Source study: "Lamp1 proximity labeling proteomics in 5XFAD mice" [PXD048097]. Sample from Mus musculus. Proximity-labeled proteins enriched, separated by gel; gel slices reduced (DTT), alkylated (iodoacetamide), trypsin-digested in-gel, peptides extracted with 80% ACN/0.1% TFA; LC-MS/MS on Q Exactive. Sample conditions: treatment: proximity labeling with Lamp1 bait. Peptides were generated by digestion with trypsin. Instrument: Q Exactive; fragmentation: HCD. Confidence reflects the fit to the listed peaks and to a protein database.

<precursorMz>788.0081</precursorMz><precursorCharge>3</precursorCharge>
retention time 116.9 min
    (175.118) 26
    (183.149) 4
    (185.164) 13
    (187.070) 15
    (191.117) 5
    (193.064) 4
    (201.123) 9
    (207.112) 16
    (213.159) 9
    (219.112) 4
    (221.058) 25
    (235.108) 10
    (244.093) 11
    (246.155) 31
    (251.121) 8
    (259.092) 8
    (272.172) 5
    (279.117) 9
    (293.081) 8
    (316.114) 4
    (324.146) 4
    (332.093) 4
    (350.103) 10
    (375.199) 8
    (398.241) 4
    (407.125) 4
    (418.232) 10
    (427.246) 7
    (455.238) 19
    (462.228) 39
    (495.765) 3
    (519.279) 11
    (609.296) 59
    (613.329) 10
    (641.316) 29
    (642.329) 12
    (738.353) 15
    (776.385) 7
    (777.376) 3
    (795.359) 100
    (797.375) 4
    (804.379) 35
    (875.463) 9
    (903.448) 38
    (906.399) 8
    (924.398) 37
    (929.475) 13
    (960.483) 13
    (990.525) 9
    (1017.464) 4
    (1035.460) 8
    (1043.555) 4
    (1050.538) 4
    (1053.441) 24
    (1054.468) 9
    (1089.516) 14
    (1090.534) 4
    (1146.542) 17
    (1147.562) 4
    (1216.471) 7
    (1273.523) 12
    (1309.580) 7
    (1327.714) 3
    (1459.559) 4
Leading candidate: AFVHWYVGEGM[Dioxidation]EEGEFSEAR
Match confidence: good
Mods: dioxidation on M11
Formula: C105H144N26O35S
Monoisotopic mass: 2361.0008 Da
Error: +0.7 ppm
Bonds covered: 15 of 19
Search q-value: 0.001
Precursor neutral mass: 2361.002 Da
Residues the ladder does not order: A1-F2, V3-H4, G8-E9, G14-E15
Annotation:
mz,ion
795.359,y7
609.296,y5
462.228,y4
903.448,b7
924.398,y8
804.379,b6
246.155,y2
641.316,b5
175.118,y1
221.058,internal-GM[Dioxidation]
1053.441,y9
455.238,b4
1146.542,b10
207.112,internal-FS-CO
187.070,internal-GE
1089.516,b9
244.093,internal-GEG
350.103,internal-EGM[Dioxidation]
235.108,internal-FS
293.081,internal-M[Dioxidation]E
906.399,y8-H2O
259.092,internal-EE
375.199,y3
427.246,a4
776.385,a6
1216.471,y10
191.117,a2
324.146,internal-HW
193.064,internal-GM[Dioxidation]-CO
407.125,internal-GEGM[Dioxidation]
1459.559,y13
316.114,internal-EEG
219.112,b2
332.093,internal-EGM[Dioxidation]-H2O